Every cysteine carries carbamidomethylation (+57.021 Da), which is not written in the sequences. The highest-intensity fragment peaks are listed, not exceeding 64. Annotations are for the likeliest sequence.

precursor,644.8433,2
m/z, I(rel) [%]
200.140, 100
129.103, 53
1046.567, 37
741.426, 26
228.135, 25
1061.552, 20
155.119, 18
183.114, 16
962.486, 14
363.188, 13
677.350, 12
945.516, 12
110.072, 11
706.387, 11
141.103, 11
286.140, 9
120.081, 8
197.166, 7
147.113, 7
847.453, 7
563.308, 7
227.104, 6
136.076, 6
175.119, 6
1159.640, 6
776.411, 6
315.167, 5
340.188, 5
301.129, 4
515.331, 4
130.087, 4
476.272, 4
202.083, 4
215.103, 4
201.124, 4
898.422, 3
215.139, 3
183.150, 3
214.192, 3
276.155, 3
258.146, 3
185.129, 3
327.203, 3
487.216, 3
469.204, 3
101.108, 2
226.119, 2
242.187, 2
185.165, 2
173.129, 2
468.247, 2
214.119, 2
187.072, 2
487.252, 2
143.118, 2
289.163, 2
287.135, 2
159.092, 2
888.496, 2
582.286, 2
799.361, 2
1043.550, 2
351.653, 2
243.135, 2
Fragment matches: 147.113 -> y1 +K, 276.155 -> y2 +E, 363.188 -> y3 +S, 476.272 -> y4 +L, 563.308 -> y5 +S, 677.350 -> y6 +N, 776.411 -> y7 +V, 847.453 -> y8 +A, 962.486 -> y9 +D, 1061.552 -> y10 +V, 228.135 -> b2 +NI, 327.203 -> b3 +V, 129.103 -> y1-H2O, 130.087 -> y1-NH3, 258.146 -> y2-H2O, 1043.550 -> y10-H2O, 200.140 -> a2, 173.129 -> int. SL-CO, 183.114 -> int. SL-H2O, 187.072 -> int. DA, 201.124 -> int. SL, 202.083 -> int. NS, 214.119 -> int. VN, 215.103 -> int. VD, 286.140 -> int. VDA, 315.167 -> int. NSL, 101.108 -> immonium K
Candidate: NIVDAVNSLSEK
Est. probability: 99%
Theoretical neutral mass: 1287.6670 Da
Share of listed intensity explained: 59%
Backbone bonds with an ion: 10 of 11
Observed mass: 1287.672 Da
Residues whose order the peaks leave open: N1-I2
Likely interfering peptide: KITGFPEILGGR (2+), giving 175.119 -> y1, 242.187 -> b2, 289.163 -> y3, 515.331 -> y5, 741.426 -> y7, 888.496 -> y8, 945.516 -> y9, 1046.567 -> y10

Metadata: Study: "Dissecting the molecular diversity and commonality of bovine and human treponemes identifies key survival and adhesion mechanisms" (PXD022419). Experimental condition: material: cell pellet. Proteins were digested with trypsin. The instrument in this experiment was Q Exactive.